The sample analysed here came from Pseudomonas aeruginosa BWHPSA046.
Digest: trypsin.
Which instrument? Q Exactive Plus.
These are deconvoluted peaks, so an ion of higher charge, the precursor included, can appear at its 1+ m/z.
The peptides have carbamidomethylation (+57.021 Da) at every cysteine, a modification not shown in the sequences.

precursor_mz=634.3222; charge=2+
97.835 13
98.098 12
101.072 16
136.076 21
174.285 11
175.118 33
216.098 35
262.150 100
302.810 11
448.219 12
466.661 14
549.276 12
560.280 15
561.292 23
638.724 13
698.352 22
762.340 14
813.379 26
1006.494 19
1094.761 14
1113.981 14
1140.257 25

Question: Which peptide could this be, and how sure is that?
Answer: LGGNIDHIADSR (near certain, 99%)

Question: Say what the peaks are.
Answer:
262.150: y(2)
175.118: y(1)
813.379: y(7)
561.292: y(5)
698.352: y(6)
1006.494: b(10)
448.219: y(4)
549.276: y(10)++

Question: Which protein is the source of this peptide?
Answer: (R)-benzylsuccinyl-CoA dehydrogenase (bbsG, A0A072ZNS6), residues 294 to 305; it is shared, with other genes numbering 2.